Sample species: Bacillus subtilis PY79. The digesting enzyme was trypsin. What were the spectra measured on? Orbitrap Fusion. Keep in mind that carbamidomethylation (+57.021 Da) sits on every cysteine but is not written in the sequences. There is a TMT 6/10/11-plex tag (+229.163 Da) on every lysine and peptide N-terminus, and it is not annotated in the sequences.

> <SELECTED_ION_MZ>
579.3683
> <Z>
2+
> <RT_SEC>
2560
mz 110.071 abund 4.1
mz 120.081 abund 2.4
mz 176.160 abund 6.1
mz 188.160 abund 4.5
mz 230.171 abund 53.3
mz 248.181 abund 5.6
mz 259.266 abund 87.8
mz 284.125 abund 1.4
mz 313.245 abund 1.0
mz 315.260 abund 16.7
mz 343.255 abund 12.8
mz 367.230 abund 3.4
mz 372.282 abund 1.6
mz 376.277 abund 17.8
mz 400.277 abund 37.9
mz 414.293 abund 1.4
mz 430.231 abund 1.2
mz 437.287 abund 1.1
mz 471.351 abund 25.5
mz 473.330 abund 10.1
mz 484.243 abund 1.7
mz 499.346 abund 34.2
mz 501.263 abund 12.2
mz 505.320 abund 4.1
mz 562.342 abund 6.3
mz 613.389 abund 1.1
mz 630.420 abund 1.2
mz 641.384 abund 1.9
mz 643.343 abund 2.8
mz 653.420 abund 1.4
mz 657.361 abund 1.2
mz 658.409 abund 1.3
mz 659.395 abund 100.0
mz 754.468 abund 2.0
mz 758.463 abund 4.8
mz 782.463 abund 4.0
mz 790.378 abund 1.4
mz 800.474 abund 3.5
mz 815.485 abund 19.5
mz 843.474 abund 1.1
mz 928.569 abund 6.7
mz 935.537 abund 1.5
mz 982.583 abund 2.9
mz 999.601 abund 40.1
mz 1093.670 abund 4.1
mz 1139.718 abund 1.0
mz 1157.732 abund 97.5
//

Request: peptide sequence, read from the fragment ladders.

Neutral precursor mass: 1156.722 Da, from m/z 579.3683 at charge 2+.

y series | from C-terminus | start H2O + H+ (19.018):
y1 376.277: +357.259 = K(+229.16)
y2 505.320: +129.043 = E
y3 562.342: +57.022 = G
y4 659.395: +97.053 = P
y5 758.463: +99.068 = V
y6 815.485: +57.022 = G
Intact peptide (MH+) less the final y ion: 342.24 = L/I with the terminal +229.16

From the N-terminus, the b series, with one proton (1.007) as its origin:
b1 343.255: +342.248 = L/I with the terminal +229.16
b2 400.277: +57.022 = G
b3 499.346: +99.069 = V
b5 653.420: +154.074 = a gap (could be G + P, in either order)
b6 782.463: +129.043 = E
Interval from the last b ion to the full peptide (MH+ less H2O): 357.26 = K(+229.16)

The spectrum matches IGVPGEK, whose calculated mass is 1156.722 Da. The mass differences alone cannot distinguish L from I.

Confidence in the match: 99%
Ions assigned: tag ion 230.171, int PGE 284.125, a1 315.260, b1 343.255, a2 372.282, y1 376.277, b2 400.277, a3 471.351, b3 499.346, y2 505.320, y3 562.342, y4-H2O 641.384, b5 653.420, y4 659.395, a6 754.468, y5 758.463, b6 782.463, y6 815.485, precursor 1157.732